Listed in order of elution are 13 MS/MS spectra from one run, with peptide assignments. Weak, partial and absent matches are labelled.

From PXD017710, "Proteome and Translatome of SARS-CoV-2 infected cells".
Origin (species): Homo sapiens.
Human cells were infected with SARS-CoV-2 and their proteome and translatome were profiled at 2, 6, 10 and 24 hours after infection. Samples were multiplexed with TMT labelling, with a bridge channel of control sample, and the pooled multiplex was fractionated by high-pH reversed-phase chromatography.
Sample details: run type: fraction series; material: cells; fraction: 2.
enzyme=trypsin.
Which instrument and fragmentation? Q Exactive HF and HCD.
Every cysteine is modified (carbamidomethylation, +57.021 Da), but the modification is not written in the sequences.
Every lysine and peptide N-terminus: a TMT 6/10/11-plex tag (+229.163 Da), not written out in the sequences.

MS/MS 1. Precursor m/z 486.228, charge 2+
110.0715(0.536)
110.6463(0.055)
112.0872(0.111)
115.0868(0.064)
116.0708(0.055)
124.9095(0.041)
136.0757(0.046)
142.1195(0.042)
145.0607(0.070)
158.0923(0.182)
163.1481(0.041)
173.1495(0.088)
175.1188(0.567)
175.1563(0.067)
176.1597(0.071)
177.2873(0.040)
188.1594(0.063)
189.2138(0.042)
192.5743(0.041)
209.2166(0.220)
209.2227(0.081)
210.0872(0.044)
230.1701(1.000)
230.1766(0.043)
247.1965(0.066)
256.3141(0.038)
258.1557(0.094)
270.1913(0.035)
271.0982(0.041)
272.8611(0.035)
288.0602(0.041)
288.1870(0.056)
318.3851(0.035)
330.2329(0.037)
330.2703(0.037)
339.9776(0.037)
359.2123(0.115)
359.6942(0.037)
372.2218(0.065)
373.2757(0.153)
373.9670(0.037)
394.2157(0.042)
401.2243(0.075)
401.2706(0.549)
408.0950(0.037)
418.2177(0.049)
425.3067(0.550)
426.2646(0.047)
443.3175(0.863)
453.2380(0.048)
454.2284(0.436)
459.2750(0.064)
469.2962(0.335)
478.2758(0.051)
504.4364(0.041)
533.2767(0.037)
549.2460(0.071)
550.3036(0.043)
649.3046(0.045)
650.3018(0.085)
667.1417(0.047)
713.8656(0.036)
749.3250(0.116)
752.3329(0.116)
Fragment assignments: -
Candidate: no confident match

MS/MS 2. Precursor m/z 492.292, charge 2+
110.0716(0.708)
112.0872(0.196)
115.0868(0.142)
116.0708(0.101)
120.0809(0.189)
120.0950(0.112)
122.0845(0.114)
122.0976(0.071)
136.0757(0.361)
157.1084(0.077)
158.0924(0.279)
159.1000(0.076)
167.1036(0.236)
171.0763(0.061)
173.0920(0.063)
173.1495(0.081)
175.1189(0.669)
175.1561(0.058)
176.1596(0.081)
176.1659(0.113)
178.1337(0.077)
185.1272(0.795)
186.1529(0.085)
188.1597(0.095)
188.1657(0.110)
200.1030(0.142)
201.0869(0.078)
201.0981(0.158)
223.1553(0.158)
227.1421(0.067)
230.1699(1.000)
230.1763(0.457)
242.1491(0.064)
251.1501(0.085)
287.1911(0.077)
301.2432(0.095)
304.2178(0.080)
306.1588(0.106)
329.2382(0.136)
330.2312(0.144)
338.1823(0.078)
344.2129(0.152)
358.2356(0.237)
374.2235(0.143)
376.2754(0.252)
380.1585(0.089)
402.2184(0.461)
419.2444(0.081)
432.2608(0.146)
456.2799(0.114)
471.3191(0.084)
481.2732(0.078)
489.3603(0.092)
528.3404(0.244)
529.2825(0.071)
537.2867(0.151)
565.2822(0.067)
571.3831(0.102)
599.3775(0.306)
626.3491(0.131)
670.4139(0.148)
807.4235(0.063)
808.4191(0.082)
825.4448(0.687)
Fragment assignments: -
Candidate: no peptide assigned

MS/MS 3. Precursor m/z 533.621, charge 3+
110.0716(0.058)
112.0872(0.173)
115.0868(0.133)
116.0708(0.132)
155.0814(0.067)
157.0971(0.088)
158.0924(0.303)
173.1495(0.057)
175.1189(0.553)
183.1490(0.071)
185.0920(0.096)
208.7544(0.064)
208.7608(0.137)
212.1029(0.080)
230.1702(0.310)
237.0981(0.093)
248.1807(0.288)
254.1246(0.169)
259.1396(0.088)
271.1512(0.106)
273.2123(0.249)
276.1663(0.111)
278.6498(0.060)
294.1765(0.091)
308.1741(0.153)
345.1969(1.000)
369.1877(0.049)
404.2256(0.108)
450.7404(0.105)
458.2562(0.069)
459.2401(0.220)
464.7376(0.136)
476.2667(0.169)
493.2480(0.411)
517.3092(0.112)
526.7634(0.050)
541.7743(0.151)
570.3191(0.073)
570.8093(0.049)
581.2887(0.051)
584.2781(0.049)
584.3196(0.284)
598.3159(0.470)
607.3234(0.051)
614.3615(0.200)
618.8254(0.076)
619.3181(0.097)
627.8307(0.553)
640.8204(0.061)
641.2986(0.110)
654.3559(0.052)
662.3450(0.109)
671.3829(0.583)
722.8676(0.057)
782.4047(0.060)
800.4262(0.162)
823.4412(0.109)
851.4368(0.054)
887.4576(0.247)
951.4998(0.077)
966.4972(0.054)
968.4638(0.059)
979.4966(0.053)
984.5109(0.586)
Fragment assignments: -
Candidate: unidentified

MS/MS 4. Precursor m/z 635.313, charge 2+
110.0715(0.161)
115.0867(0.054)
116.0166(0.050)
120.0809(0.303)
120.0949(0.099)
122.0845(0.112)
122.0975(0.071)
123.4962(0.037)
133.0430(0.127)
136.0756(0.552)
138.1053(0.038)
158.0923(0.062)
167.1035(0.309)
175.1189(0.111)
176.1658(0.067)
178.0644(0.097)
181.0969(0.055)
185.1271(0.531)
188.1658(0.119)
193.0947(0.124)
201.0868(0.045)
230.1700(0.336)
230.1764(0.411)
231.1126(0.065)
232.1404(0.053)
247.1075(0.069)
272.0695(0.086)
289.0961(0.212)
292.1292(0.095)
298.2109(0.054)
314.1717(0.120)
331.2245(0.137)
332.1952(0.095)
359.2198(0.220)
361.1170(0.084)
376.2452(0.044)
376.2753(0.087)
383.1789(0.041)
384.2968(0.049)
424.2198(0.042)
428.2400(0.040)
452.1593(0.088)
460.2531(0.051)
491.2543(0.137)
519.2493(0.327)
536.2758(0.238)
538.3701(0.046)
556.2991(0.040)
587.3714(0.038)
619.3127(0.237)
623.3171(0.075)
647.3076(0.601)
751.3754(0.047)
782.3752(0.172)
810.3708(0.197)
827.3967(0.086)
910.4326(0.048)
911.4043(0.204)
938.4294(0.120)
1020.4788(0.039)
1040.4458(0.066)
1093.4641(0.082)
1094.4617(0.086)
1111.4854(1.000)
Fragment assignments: y1 at 175.1189, y4 at 623.3171, y6 at 751.3754, y7 at 911.4043, b1 at 359.2198, b2 at 519.2493, b4 at 647.3076, b5 at 810.3708, y1-NH3 at 158.0923, a2 at 491.2543, a4 at 619.3127, a5 at 782.3752, internal CAG at 289.0961, internal AGY at 292.1292, internal CAGY at 452.1593, immonium C(cam) at 133.0430, immonium Y at 136.0756, intact tag at 230.1700
Candidate: ECAGYRER (prob. 0.30)

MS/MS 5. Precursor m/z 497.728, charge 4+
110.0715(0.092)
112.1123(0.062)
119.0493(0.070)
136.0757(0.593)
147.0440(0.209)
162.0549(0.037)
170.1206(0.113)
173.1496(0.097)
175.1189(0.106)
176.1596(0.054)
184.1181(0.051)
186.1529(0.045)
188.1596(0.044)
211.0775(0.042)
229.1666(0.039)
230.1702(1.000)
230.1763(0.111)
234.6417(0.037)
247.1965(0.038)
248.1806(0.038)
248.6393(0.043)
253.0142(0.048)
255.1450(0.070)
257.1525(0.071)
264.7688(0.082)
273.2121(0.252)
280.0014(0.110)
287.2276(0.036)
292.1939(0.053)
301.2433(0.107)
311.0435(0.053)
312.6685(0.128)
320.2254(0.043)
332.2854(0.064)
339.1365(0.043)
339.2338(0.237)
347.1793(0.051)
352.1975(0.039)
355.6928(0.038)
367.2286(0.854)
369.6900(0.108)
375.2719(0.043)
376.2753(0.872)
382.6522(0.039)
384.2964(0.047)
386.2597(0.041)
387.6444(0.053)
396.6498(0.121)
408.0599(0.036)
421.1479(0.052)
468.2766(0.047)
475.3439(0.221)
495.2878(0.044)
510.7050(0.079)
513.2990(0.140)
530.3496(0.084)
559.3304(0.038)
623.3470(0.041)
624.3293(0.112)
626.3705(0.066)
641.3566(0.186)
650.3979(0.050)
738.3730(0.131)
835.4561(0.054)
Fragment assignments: -
Candidate: no peptide assigned

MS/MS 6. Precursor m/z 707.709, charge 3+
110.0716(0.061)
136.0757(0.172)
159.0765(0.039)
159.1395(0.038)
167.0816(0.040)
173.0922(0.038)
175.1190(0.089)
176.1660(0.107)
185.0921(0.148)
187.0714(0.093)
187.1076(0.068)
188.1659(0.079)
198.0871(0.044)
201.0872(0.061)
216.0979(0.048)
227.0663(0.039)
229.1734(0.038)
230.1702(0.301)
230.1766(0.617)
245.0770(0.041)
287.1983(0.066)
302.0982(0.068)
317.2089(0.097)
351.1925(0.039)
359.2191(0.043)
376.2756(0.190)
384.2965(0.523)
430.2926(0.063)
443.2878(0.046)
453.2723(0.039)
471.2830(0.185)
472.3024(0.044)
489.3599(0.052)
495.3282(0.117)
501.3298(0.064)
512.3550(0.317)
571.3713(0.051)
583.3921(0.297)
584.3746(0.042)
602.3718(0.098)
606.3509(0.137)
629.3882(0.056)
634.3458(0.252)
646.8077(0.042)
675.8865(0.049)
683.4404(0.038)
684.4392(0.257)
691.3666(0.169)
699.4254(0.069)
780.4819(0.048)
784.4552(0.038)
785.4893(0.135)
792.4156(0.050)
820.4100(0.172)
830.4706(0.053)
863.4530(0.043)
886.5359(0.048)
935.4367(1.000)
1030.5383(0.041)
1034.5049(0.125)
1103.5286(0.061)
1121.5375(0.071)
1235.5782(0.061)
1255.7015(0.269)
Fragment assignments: -
Candidate: unknown

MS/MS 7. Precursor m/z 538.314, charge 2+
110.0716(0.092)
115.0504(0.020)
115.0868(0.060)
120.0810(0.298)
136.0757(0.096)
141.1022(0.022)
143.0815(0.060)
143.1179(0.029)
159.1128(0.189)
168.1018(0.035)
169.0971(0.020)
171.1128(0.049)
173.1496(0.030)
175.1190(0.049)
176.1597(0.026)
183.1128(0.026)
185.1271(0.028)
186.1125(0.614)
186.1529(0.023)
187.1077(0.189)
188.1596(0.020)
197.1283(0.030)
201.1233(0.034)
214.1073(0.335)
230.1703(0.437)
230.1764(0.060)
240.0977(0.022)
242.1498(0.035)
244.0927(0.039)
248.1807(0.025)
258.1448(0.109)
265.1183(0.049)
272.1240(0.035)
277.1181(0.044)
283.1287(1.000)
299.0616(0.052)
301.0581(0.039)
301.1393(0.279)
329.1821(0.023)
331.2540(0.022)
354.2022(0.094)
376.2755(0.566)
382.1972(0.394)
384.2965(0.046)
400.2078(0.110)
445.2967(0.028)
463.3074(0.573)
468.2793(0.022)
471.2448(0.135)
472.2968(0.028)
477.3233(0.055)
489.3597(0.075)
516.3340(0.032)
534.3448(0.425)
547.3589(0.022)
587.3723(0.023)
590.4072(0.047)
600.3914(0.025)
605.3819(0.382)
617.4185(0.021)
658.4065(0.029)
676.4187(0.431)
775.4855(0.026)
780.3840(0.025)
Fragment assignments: -
Candidate: no peptide assigned

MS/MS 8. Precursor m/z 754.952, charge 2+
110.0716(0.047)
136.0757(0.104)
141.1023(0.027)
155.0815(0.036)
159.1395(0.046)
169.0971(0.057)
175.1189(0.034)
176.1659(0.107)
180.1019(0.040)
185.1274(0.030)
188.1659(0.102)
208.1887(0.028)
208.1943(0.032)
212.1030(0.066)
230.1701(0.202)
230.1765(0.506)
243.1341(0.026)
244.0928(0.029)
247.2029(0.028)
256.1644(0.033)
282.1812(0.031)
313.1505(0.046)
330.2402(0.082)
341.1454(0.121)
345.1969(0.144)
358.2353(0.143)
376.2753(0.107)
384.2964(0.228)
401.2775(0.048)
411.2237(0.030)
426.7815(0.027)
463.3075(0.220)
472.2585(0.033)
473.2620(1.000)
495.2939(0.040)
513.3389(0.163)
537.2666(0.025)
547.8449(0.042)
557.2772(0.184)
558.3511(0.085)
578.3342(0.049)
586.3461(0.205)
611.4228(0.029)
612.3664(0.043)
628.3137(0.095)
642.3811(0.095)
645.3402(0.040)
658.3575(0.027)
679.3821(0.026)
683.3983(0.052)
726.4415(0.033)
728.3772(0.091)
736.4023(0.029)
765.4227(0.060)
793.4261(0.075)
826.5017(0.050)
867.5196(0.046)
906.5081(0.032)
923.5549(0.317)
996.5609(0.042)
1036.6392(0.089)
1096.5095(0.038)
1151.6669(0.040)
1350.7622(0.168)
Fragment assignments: -
Candidate: no peptide assigned

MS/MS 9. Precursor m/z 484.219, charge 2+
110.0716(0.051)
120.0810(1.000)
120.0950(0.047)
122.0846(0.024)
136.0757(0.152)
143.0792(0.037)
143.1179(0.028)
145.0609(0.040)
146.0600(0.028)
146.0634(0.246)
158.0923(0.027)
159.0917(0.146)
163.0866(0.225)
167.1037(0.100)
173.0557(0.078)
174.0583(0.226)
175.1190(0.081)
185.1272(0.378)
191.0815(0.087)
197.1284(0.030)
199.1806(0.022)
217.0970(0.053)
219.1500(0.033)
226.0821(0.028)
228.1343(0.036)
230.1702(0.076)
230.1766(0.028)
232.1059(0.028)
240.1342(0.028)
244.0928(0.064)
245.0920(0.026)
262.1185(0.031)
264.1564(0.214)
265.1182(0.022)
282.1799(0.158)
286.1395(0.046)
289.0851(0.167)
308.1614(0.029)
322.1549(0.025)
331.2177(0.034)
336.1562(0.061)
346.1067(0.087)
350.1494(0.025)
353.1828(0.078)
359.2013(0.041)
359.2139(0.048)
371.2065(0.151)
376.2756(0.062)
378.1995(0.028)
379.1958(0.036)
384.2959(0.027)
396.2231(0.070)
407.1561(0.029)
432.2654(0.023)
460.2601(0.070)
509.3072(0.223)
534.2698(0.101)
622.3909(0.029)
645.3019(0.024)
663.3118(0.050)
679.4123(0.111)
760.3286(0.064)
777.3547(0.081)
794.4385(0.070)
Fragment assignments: -
Candidate: not identified

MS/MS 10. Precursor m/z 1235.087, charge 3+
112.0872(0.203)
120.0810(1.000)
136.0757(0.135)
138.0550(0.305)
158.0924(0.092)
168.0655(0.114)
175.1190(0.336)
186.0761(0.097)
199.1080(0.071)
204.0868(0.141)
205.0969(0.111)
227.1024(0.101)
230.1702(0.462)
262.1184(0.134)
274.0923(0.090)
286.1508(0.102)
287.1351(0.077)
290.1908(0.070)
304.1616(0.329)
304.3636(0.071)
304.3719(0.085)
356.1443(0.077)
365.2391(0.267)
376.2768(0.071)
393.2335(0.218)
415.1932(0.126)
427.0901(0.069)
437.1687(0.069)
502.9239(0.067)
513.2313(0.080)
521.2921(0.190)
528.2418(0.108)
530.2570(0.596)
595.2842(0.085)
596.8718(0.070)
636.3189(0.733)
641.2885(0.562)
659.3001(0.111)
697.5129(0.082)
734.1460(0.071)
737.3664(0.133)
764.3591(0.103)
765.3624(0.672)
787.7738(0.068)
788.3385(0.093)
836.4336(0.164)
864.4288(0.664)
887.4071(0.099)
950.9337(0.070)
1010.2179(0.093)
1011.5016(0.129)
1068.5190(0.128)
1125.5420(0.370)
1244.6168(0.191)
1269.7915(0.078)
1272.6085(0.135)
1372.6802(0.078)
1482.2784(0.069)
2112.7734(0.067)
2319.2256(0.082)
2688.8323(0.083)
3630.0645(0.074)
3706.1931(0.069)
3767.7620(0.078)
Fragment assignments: -
Candidate: no peptide assigned

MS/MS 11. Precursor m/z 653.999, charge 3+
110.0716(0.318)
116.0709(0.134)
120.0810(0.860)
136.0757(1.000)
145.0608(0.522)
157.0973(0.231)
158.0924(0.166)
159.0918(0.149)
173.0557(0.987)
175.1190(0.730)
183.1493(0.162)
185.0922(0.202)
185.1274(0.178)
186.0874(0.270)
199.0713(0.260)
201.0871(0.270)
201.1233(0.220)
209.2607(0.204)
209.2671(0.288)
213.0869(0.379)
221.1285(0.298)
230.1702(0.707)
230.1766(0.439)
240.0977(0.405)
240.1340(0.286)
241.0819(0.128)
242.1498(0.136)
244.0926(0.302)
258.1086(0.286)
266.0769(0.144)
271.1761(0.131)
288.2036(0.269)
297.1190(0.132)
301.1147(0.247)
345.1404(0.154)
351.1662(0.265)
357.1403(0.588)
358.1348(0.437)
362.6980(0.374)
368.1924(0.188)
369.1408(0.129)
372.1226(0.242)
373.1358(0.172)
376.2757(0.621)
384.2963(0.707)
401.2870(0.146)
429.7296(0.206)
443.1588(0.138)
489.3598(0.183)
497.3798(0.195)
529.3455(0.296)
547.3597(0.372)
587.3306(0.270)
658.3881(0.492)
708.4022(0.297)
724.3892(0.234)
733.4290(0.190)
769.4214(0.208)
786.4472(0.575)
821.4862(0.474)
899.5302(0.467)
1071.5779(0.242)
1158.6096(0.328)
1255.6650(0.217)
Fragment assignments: -
Candidate: unassigned

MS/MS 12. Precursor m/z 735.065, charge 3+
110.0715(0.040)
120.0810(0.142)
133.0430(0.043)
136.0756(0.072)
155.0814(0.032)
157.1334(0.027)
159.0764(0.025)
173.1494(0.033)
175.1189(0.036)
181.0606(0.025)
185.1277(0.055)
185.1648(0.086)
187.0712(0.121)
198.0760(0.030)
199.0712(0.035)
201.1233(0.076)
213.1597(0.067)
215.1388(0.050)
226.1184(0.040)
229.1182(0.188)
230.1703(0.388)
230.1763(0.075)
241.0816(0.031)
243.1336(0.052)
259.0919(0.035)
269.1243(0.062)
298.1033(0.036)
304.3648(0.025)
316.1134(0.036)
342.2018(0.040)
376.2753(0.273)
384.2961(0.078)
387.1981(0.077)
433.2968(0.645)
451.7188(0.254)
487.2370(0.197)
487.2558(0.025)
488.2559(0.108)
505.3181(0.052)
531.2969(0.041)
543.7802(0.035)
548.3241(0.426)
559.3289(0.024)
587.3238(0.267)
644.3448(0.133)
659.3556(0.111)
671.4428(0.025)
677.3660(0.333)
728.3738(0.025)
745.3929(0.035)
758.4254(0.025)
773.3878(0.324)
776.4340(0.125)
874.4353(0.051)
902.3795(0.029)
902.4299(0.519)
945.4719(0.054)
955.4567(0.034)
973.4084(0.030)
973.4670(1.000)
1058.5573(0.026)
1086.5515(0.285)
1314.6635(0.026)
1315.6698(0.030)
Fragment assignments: -
Candidate: not identified

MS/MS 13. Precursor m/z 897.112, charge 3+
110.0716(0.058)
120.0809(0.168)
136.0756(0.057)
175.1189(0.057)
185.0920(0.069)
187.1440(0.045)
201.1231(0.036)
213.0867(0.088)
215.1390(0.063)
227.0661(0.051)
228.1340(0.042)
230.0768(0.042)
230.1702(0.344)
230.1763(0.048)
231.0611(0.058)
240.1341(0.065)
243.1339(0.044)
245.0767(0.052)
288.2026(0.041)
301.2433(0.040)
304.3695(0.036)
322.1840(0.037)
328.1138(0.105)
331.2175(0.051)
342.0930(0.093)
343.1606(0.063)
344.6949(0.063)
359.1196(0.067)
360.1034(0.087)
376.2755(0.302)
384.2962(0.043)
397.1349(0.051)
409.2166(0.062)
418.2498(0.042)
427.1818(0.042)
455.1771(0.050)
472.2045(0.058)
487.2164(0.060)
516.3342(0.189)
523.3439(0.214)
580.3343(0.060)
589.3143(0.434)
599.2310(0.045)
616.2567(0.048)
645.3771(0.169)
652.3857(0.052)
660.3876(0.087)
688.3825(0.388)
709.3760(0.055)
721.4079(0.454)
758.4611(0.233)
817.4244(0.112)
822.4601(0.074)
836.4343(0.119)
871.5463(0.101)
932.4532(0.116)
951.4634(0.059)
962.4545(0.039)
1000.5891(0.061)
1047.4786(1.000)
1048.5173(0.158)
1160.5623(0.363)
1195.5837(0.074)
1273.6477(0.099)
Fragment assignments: -
Candidate: no reliable match